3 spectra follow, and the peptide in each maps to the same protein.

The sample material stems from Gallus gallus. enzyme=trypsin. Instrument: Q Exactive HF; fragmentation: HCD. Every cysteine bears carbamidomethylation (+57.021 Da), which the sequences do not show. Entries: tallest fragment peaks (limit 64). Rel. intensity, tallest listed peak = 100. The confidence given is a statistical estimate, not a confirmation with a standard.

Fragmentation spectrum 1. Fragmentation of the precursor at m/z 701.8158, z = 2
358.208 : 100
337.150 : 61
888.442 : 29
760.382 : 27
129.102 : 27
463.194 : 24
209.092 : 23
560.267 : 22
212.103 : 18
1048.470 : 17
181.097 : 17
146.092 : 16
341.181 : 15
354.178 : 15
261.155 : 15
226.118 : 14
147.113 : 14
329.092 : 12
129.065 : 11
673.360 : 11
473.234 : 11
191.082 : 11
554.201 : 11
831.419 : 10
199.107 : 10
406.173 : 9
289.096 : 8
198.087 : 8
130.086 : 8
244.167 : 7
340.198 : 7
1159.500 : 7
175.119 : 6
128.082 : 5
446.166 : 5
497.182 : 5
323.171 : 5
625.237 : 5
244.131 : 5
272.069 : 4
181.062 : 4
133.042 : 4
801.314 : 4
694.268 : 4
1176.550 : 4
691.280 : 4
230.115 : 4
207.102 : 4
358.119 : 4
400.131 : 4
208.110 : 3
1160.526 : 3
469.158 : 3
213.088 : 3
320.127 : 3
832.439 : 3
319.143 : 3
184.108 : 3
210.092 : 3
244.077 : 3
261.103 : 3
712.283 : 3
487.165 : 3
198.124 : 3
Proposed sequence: EPQCGASLSDPNK
Match confidence: 0.99
Ions assigned:
- 147.11: y1
- 261.16: y2
- 358.21: y3
- 473.23: y4
- 560.27: y5
- 760.38: y7
- 831.42: y8
- 888.44: y9
- 1048.47: y10
- 129.10: y1-H2O
- 130.09: y1-NH3
- 244.13: y2-NH3
- 340.20: y3-H2O
- 341.18: y3-NH3
- 1159.50: y11-NH3
- 209.09: b2-H2O
- 337.15: b3-H2O
- 497.18: b4-H2O
- 554.20: b5-H2O
- 625.24: b6-H2O
- 199.11: a2
- 129.07: int(GA)
- 184.11: int(PN-CO)
- 198.12: int(PQ-CO)
- 212.10: int(PN)
- 213.09: int(DP)
- 226.12: int(PQ)
- 261.10: int(QC-CO)
- 289.10: int(QC)
- 133.04: immonium C(cam)

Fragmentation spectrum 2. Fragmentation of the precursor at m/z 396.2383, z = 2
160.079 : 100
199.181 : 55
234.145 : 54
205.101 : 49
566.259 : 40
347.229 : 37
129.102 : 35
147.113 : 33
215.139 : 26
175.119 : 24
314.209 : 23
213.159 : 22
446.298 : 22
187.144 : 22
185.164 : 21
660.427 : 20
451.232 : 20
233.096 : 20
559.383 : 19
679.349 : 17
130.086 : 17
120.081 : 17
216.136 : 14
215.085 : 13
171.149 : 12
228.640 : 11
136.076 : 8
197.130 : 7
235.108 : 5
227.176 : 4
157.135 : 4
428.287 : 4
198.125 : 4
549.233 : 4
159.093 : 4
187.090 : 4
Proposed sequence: MTIVLSK
Match confidence: 0.99
Ions assigned:
- 147.11: y1
- 234.15: y2
- 347.23: y3
- 446.30: y4
- 559.38: y5
- 660.43: y6
- 233.10: b2
- 129.10: y1-H2O
- 130.09: y1-NH3
- 216.14: y2-H2O
- 428.29: y4-H2O
- 215.14: y4-NH3++
- 215.09: b2-H2O
- 205.10: a2
- 185.16: int(IV-CO)
- 213.16: int(IV)
- 314.21: int(TIV)

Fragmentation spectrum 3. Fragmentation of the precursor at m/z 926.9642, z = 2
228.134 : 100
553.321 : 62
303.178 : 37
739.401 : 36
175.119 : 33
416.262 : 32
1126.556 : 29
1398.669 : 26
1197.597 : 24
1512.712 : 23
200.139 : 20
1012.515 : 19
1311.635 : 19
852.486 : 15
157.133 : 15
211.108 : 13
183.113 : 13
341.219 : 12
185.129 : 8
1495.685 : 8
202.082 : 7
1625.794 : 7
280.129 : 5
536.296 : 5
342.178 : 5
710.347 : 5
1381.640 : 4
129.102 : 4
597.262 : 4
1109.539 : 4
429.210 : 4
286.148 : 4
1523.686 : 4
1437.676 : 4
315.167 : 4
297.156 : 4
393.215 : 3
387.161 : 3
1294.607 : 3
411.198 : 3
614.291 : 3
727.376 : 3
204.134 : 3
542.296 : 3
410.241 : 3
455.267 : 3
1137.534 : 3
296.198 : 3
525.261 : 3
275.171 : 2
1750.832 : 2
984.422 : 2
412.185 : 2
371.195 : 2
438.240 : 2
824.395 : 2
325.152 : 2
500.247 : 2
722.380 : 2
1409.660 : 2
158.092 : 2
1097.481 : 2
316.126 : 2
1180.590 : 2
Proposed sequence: INLNSNANCLWHIQR
Match confidence: 0.99
Ions assigned:
- 175.12: y1
- 303.18: y2
- 416.26: y3
- 553.32: y4
- 739.40: y5
- 852.49: y6
- 1012.52: y7
- 1126.56: y8
- 1197.60: y9
- 1311.64: y10
- 1398.67: y11
- 1512.71: y12
- 1625.79: y13
- 228.13: b2
- 341.22: b3
- 542.30: b5
- 727.38: b7
- 1437.68: b12
- 158.09: y1-NH3
- 286.15: y2-NH3
- 536.30: y4-NH3
- 722.38: y5-NH3
- 1109.54: y8-NH3
- 1294.61: y10-NH3
- 1381.64: y11-NH3
- 1495.69: y12-NH3
- 211.11: b2-NH3
- 438.24: b4-NH3
- 525.26: b5-NH3
- 710.35: b7-NH3
- 824.40: b8-NH3
- 984.42: b9-NH3
- 200.14: a2
- 202.08: int(NS)
- 297.16: int(LNS-H2O)
- 315.17: int(LNS)
- 316.13: int(NSN)
- 342.18: int(NLN)
- 387.16: int(NSNA)
- 429.21: int(NLNS)
- 597.26: int(CLWH)

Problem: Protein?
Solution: CUB and zona pellucida like domains 1 (CUZD1, A0A8V0X6T3).

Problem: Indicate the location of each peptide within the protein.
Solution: EPQCGASLSDPNK (29-41), INLNSNANCLWHIQR (45-59), MTIVLSK (278-284).

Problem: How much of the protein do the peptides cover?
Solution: Out of 602 residues, 35; that is 6%.